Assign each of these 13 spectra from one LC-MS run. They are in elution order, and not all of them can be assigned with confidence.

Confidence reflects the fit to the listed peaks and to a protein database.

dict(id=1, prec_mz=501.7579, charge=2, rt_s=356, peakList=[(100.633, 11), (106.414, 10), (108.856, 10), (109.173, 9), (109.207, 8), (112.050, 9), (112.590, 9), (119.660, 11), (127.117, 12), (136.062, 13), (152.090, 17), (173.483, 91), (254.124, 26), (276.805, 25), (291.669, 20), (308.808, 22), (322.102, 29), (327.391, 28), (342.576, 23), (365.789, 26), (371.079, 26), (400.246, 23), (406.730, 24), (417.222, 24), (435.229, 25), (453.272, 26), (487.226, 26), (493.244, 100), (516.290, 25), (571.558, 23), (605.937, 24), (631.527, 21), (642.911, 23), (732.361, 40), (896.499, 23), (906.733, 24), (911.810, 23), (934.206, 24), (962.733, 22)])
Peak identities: {"b2-NH3": 254.124, "y5": 417.222, "b4": 487.226, "prec-NH3²⁺": 493.244, "y6": 516.290, "y8": 732.361}
What it could be:
* NRSEVAGGGR 90%
Modified residues: none | Calculated mass: 1001.5003 Da | Backbone bonds with an ion: 3 of 9

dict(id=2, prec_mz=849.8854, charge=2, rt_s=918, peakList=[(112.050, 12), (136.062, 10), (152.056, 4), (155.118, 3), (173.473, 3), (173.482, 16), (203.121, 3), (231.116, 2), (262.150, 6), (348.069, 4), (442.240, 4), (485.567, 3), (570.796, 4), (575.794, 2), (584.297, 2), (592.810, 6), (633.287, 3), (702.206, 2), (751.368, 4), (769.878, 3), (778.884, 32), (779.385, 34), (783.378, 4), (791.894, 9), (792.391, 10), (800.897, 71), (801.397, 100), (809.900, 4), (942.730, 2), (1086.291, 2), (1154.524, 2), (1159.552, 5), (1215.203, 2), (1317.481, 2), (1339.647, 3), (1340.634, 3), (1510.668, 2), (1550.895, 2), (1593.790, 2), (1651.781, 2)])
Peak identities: {"a2": 203.121, "b2": 231.116, "y2": 262.150, "y4-H3PO4": 442.240, "y11-H3PO4²⁺": 592.810, "y11-NH3²⁺": 633.287, "y14-H3PO4²⁺": 751.368, "prec-H3PO4²⁺": 800.897, "prec-H3PO4²⁺ iso1": 801.397, "y10": 1154.524, "b11": 1159.552, "b13-H3PO4": 1339.647}
What it could be:
* VMADQTGQTARPT(+79.97)SR 85%
Modified residues: phosphorylation on T13 | Calculated mass: 1697.7556 Da | Backbone bonds with an ion: 4 of 14

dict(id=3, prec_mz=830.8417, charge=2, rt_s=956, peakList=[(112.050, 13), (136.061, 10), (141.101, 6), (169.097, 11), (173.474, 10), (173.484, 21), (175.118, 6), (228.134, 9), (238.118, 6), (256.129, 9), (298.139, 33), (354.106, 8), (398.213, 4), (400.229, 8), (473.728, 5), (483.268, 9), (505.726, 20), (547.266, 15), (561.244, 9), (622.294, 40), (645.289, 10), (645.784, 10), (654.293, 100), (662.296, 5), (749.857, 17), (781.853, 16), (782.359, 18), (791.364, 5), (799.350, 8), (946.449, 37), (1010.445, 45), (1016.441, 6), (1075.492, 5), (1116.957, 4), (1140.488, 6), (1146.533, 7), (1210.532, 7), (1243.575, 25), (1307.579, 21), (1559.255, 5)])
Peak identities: {"PA-CO internal": 141.101, "PA internal": 169.097, "y1": 175.118, "b3-H3PO4": 256.129, "PAE internal": 298.139, "b3": 354.106, "y3": 400.229, "y8-CH4SO²⁺": 473.728, "y4-CH4SO": 483.268, "y8²⁺": 505.726, "y4": 547.266, "y9-H2O²⁺": 561.244, "y11-CH4SO²⁺": 622.294, "y11-H2O²⁺": 645.289, "y11-NH3²⁺": 645.784, "y11²⁺": 654.293, "y5": 662.296, "prec-H3PO4²⁺": 781.853, "prec-H3PO4²⁺ iso1": 782.359, "y6": 799.350, "y8-CH4SO": 946.449, "y8": 1010.445, "b10-H3PO4": 1016.441, "y9-CH4SO": 1075.492, "y10-CH4SO": 1146.533, "y10": 1210.532, "y11-CH4SO": 1243.575, "y11": 1307.579}
What it could be:
* S(+79.97)SVPAEPNHDM(+15.99)PQR 75%
* SS(+79.97)VPAEPNHDM(+15.99)PQR 20%
Same sequence; the site is what is uncertain.

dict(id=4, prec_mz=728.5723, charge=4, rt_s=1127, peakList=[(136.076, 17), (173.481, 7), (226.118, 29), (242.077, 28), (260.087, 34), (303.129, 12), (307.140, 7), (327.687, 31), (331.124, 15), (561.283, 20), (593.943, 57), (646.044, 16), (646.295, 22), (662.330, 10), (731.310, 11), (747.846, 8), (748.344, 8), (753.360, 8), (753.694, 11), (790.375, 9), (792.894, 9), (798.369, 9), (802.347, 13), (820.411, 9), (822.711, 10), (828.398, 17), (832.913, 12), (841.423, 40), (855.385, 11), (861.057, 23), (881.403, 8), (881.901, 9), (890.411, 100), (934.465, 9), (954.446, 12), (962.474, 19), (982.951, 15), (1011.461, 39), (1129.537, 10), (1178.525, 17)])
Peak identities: {"imm. Y": 136.076, "PQ internal": 226.118, "b3-H2O": 242.077, "b3": 260.087, "a4": 303.129, "y5²⁺": 327.687, "b4": 331.124, "y15³⁺": 593.943, "y12²⁺": 747.846, "y12²⁺ iso1": 748.344, "y14-H3PO4²⁺": 792.894, "y13²⁺": 798.369, "y15-H3PO4²⁺": 841.423, "y25³⁺": 861.057, "y15-H2O²⁺": 881.403, "y15-NH3²⁺": 881.901, "y15²⁺": 890.411, "y17²⁺": 954.446, "y19-H3PO4²⁺": 962.474, "y18²⁺": 982.951, "y19²⁺": 1011.461, "y23-H3PO4²⁺": 1129.537, "y23²⁺": 1178.525}
What it could be:
* GSDAPQGGGYGGGAPSTSTNTNRS(+79.97)PRPER 65%
* GSDAPQGGGYGGGAPSTS(+79.97)TNTNRSPRPER 10%
* GSDAPQGGGYGGGAPSTST(+79.97)NTNRSPRPER 5%
Same sequence; the site is what is uncertain.

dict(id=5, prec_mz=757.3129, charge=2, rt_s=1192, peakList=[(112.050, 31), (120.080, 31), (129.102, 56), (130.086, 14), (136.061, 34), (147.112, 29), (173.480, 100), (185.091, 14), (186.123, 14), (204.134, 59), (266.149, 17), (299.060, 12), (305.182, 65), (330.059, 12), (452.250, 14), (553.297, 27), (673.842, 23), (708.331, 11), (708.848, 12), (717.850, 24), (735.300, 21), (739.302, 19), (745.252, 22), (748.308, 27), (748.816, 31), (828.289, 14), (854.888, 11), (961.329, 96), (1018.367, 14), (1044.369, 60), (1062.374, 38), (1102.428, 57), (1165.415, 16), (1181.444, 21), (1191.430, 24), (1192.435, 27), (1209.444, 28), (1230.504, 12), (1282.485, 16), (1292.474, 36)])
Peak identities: {"imm. F": 120.080, "y1-H2O": 129.102, "y1-NH3": 130.086, "y1": 147.112, "y2-H2O": 186.123, "y2": 204.134, "y3": 305.182, "y4": 452.250, "y5": 553.297, "prec-H3PO4²⁺": 708.331, "b5": 745.252, "prec-H2O²⁺": 748.308, "prec-H2O²⁺ iso1": 748.816, "b6-H2O": 828.289, "b7": 961.329, "b8-H2O": 1044.369, "b8": 1062.374, "a9": 1181.444, "b9-H2O": 1191.430, "b9-H2O iso1": 1192.435, "b9": 1209.444, "b10-H2O": 1292.474}
What it could be:
* Y(+79.97)RSEETDTFTGK 95%
Modified residues: phosphorylation on Y1 | Calculated mass: 1512.6134 Da | Backbone bonds with an ion: 6 of 11

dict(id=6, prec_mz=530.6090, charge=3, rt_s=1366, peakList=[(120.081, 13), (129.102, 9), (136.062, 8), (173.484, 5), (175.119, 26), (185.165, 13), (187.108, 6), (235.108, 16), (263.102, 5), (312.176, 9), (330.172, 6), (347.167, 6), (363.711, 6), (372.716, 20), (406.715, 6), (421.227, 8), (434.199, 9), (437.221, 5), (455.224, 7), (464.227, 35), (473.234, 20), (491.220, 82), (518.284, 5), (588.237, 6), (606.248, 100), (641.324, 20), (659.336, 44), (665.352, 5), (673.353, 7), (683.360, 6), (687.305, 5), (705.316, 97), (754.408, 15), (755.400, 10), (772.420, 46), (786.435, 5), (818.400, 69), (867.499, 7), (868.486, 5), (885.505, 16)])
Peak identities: {"y1": 175.119, "b2": 187.108, "b6²⁺": 330.172, "y3": 347.167, "y4": 434.199, "KENT internal": 473.234, "y5": 491.220, "y6-H2O": 588.237, "y6": 606.248, "b6-H2O": 641.324, "b6": 659.336, "y7-H2O": 687.305, "y7": 705.316, "b7-H2O": 754.408, "b7-NH3": 755.400, "b7": 772.420, "y8": 818.400, "b8-H2O": 867.499, "b8": 885.505}
What it could be:
* VSKENTIIVDGSGDR 99%
Modified residues: none | Calculated mass: 1588.8057 Da | Backbone bonds with an ion: 9 of 14

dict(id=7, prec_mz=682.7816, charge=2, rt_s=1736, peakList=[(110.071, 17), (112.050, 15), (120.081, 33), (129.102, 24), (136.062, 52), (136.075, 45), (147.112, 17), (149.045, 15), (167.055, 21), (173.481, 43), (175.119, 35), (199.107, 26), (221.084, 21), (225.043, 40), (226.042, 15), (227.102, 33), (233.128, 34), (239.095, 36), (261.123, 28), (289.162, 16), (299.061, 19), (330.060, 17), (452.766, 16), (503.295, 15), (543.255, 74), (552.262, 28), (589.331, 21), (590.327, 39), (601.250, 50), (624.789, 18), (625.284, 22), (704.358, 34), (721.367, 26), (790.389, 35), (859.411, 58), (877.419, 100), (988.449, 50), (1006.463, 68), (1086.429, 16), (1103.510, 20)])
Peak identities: {"imm. Y": 136.075, "y1": 175.119, "PE-CO internal": 199.107, "PE internal": 227.102, "a2": 233.128, "b2": 261.123, "y2": 289.162, "y4": 503.295, "y10-H3PO4²⁺": 552.262, "y5": 590.327, "y10²⁺": 601.250, "y6": 721.367, "y7-H3PO4": 790.389, "y8-H3PO4": 877.419, "y9-H3PO4": 1006.463, "y9-H2O": 1086.429, "y10-H3PO4": 1103.510}
What it could be:
* YPESS(+79.97)MSTINR 95%
Modified residues: phosphorylation on S5 | Calculated mass: 1363.5479 Da | Backbone bonds with an ion: 7 of 10

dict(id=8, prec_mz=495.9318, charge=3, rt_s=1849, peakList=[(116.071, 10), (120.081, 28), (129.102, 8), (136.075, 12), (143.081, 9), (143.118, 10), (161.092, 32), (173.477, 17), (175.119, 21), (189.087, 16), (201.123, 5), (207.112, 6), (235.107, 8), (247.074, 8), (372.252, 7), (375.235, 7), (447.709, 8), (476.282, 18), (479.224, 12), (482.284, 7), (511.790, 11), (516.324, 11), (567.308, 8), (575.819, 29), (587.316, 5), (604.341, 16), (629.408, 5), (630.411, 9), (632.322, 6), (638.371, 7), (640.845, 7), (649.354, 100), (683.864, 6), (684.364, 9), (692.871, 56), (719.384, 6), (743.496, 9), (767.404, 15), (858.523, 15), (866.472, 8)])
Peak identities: {"imm. F": 120.081, "imm. Y": 136.075, "a2": 161.092, "y1": 175.119, "b2": 189.087, "SL internal": 201.123, "SF-CO internal": 207.112, "SF internal": 235.107, "y3": 375.235, "y4": 476.282, "y8²⁺": 511.790, "y9-NH3²⁺": 567.308, "y9²⁺": 575.819, "y5-NH3": 587.316, "y5": 604.341, "y10-NH3²⁺": 640.845, "y10²⁺": 649.354, "y11-H2O²⁺": 683.864, "y11-H2O²⁺ iso1": 684.364, "y11²⁺": 692.871, "b6": 719.384, "y6": 767.404, "y7": 866.472}
What it could be:
* TSFQRVYQTSLR 99%
Modified residues: none | Calculated mass: 1484.7736 Da | Backbone bonds with an ion: 10 of 11

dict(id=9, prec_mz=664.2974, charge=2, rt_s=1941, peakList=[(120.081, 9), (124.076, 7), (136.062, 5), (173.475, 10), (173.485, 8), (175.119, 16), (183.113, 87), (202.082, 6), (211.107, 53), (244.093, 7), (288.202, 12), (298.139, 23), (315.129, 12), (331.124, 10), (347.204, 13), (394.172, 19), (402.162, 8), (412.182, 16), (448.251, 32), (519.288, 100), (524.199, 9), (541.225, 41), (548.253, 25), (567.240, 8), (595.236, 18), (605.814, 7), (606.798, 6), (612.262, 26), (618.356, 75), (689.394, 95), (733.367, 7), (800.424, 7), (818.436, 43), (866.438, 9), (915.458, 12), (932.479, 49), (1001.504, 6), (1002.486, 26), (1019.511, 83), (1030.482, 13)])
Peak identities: {"y1": 175.119, "SN internal": 202.082, "b2-H3PO4": 211.107, "NE internal": 244.093, "b3-H3PO4": 298.139, "NEA internal": 315.129, "SNE internal": 331.124, "y3": 347.204, "SNEA internal": 402.162, "b4-H3PO4": 412.182, "y4": 448.251, "y5": 519.288, "b5-H3PO4": 541.225, "b6-H3PO4": 612.262, "y6": 618.356, "y7": 689.394, "y8-H2O": 800.424, "y8": 818.436, "y9-NH3": 915.458, "y9": 932.479, "y10-H2O": 1001.504, "y10-NH3": 1002.486, "y10": 1019.511}
What it could be:
* (+42.01)-S(+79.97)VSNEAVATATR 99%
Modified residues: acetylation on the N-terminus and phosphorylation on S1 | Calculated mass: 1326.5817 Da | Backbone bonds with an ion: 9 of 11

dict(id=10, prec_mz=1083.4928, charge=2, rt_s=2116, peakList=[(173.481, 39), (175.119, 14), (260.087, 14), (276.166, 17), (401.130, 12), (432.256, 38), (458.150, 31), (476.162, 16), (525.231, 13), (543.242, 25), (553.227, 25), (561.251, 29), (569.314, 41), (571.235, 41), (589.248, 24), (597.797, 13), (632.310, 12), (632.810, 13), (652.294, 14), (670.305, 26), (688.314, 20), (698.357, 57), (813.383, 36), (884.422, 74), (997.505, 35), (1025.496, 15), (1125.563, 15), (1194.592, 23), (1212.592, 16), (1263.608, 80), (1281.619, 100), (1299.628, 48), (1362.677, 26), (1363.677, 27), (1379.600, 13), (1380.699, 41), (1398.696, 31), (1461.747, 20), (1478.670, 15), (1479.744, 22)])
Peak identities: {"y1": 175.119, "SDG internal": 260.087, "y2": 276.166, "b4-H2O": 401.130, "y4": 432.256, "b5-H2O": 458.150, "b5": 476.162, "a6": 561.251, "y5": 569.314, "b6-H2O": 571.235, "b6": 589.248, "y11-H3PO4²⁺": 597.797, "b7-H2O": 670.305, "b7": 688.314, "y6": 698.357, "y7": 813.383, "y8": 884.422, "y9": 997.505, "y10": 1125.563, "y11-H3PO4": 1194.592, "y12-H3PO4": 1281.619, "y12": 1379.600, "y13": 1478.670, "y14-H3PO4": 1479.744}
What it could be:
* ESSDGIVVSS(+79.97)QIADEHGVTR 85%
* ESSDGIVVS(+79.97)SQIADEHGVTR 15%
Same sequence; the site is what is uncertain.
Modified residues: phosphorylation on S10 | Calculated mass: 2164.9638 Da | Backbone bonds with an ion: 13 of 19

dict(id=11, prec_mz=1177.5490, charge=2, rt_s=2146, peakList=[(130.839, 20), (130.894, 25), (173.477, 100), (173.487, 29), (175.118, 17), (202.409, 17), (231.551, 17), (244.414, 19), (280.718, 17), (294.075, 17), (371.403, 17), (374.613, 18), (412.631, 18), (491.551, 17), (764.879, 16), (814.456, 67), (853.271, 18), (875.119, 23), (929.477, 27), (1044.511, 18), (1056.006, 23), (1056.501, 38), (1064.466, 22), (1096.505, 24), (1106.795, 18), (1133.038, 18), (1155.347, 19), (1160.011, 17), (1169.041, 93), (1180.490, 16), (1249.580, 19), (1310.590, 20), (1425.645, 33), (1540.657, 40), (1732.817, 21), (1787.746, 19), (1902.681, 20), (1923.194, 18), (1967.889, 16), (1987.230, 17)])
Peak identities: {"y1": 175.118, "y7": 814.456, "y8": 929.477, "y9": 1044.511, "y18²⁺": 1056.006, "y18²⁺ iso1": 1056.501, "b9": 1064.466, "prec-NH3²⁺": 1169.041, "b11": 1310.590, "b12": 1425.645, "b13": 1540.657}
What it could be:
* NEGYVRDTEFVDDNQQGVIR 90%
Modified residues: none | Calculated mass: 2353.0935 Da | Backbone bonds with an ion: 6 of 19

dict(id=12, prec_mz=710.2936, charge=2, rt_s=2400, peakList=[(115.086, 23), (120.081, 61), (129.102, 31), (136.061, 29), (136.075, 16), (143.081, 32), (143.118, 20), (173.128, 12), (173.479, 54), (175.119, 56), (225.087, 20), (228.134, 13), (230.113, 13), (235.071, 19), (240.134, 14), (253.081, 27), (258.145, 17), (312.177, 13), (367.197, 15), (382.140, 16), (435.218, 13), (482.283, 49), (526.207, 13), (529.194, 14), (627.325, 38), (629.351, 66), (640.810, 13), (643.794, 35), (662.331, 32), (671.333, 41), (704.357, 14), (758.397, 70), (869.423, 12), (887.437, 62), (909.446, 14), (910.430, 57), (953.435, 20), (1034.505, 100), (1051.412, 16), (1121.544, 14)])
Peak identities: {"imm. F": 120.081, "y1": 175.119, "y2": 312.177, "y7-H2O²⁺": 435.218, "y4": 482.283, "y5": 629.351, "y6": 758.397, "y7-H2O": 869.423, "y7": 887.437, "y8": 1034.505, "y9": 1121.544}
What it could be:
* MS(+79.97)SFEEFGLHR 95%
Modified residues: phosphorylation on S2 | Calculated mass: 1418.5690 Da | Backbone bonds with an ion: 8 of 10

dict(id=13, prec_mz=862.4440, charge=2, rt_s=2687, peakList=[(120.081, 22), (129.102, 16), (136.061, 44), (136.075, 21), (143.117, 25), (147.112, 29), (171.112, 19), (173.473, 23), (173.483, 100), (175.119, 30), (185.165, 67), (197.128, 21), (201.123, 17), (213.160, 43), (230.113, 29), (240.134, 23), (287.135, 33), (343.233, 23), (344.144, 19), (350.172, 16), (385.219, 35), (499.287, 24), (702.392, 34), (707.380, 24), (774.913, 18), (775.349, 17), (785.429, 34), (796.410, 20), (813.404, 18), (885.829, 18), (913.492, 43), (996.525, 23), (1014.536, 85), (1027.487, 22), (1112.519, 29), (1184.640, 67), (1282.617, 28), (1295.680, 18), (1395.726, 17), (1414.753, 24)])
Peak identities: {"imm. F": 120.081, "y1-H2O": 129.102, "GI-CO internal": 143.117, "y1": 147.112, "GI internal": 171.112, "a2": 185.165, "b2": 213.160, "TQ internal": 230.113, "TQG internal": 287.135, "y3": 385.219, "b5": 499.287, "y6": 702.392, "y14-H3PO4²⁺": 707.380, "y7-H3PO4": 785.429, "y9-H3PO4": 913.492, "y10-H3PO4": 1014.536, "y10": 1112.519, "y12-H3PO4": 1184.640, "y12": 1282.617}
What it could be:
* VITQGITGAT(+79.97)GLFHTK 99%
Modified residues: phosphorylation on T10 | Calculated mass: 1722.8706 Da | Backbone bonds with an ion: 7 of 15

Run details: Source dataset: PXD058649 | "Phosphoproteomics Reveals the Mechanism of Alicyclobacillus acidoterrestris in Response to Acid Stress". The sample was prepared from Alicyclobacillus acidoterrestris. Cells ground in liquid nitrogen, lysed in urea buffer, TCA precipitated, trypsin digested, reduced and alkylated; phosphopeptides enriched; LC-MS/MS on Q Exactive HF. Experimental condition: material: cells; medium: AAM medium. Proteins were cut into peptides with trypsin. Spectra were recorded on Q Exactive HF using HCD fragmentation.